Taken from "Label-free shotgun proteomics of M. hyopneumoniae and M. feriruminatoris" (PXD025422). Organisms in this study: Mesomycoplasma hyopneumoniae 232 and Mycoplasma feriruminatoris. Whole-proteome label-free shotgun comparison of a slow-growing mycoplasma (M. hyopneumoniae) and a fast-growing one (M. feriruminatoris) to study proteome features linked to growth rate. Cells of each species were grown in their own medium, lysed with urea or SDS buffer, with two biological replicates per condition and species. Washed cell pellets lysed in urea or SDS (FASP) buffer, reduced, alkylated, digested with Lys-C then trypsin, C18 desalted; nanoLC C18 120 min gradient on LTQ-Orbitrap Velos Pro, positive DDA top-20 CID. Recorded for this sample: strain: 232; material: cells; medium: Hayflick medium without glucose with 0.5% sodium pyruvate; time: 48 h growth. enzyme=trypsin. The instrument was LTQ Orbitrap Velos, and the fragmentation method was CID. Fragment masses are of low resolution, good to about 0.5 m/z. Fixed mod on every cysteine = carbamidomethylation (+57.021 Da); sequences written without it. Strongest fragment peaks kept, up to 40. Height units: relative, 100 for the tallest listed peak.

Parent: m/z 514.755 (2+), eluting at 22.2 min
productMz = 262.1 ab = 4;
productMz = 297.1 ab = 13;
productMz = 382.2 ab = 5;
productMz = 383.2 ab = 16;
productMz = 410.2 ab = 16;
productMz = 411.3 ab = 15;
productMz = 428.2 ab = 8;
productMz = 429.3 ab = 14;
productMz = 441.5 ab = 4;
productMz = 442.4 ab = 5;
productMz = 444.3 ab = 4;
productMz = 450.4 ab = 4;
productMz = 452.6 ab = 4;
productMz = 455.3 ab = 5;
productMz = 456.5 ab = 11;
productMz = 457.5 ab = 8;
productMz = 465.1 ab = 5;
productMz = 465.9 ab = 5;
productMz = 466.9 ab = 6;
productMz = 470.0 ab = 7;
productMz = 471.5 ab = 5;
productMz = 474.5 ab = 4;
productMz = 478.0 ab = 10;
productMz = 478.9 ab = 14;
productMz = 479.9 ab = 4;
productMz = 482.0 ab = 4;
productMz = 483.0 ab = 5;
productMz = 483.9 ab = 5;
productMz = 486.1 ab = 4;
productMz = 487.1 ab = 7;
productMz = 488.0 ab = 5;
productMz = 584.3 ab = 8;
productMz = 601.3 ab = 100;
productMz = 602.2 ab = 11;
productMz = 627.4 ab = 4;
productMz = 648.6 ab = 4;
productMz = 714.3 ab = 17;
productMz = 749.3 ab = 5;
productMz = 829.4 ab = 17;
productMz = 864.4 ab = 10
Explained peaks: {"y2 +DK": 262.1, "y5 +PNQ": 601.3, "y6 +L": 714.3, "y7 +D": 829.4, "b4": 428.2, "y4-H2O": 486.1, "y5-NH3": 584.3, "b3-H2O": 297.1, "b4-H2O": 410.2, "b7-H2O": 749.3, "b8-H2O": 864.4, "y5 iso1": 602.2}
Interpretation: QADLPNQDK
Match confidence: 99%
Modifications: none
Formula: C42H69N13O17
Monoisotopic mass: 1027.4934 Da
Explained intensity: 53%
Cleavages seen: 4 of 8
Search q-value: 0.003
Protein's organism: Mesomycoplasma hyopneumoniae
Residues the ladder does not order: Q1-A2, P5-Q7, D8-K9